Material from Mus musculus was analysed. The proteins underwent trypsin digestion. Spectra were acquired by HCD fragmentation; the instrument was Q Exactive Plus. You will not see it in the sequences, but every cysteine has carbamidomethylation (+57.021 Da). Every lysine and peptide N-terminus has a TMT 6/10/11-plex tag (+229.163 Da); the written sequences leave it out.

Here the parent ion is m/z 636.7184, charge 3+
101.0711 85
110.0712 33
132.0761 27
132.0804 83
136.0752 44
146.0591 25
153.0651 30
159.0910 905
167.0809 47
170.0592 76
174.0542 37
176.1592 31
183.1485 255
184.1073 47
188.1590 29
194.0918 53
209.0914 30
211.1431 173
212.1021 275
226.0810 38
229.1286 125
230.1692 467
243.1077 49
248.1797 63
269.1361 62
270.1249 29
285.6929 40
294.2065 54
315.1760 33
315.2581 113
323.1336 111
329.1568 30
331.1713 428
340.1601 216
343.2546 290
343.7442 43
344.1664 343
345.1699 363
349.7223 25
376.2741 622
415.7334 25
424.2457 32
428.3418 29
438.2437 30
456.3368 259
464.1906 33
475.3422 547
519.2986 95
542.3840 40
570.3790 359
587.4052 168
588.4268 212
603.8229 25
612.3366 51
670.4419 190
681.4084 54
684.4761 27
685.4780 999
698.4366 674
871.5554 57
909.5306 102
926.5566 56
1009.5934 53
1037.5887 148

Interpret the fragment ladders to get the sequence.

Converting the precursor at m/z 636.7184 (3+) to neutral mass gives 1907.133 Da.

The y ladder begins at 19.018 (water plus a proton) and is read from the C-terminus:
y1 376.2741: +357.2563 = K(+229.16)
y2 475.3422: +99.0681 = V
y3 588.4268: +113.0846 = L/I
y4 685.4780: +97.0512 = P
y5 871.5554: +186.0774 = W
What is left from the last y ion to MH+: 1036.59 = an unassigned stretch

The b-ion series, read from the N-terminus, with a start of 1.007 (one proton):
b1 343.2546: +342.2473 = L/I with the terminal +229.16
b2 456.3368: +113.0822 = L/I
b3 570.3790: +114.0422 = N
b4 698.4366: +128.0576 = Q
b6 909.5306: +211.0940 = possibly N + P
b7 1037.5887: +128.0581 = Q

The steps fix LLNQ[211.0940 Da]QWPLVK, where a mass stands for residues that they leave open. Any L could be I.

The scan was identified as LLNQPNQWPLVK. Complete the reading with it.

211.0940 = PN (calculated 211.096)
Peptide mass: 1907.140 Da (calculated).

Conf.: 99%
Labelled peaks: 101.0711 -> imm. Q | 159.0910 -> imm. W | 183.1485 -> int. PL-CO | 184.1073 -> int. PN-CO | 211.1431 -> int. PL | 212.1021 -> int. PN | 230.1692 -> intact tag | 243.1077 -> int. NQ | 315.2581 -> a1 | 340.1601 -> int. NQP | 343.2546 -> b1 | 376.2741 -> y1 | 428.3418 -> a2 | 456.3368 -> b2 | 475.3422 -> y2 | 542.3840 -> a3 | 570.3790 -> b3 | 588.4268 -> y3 | 670.4419 -> a4 | 681.4084 -> b4-NH3 | 685.4780 -> y4 | 698.4366 -> b4 | 871.5554 -> y5 | 909.5306 -> b6 | 1009.5934 -> a7 | 1037.5887 -> b7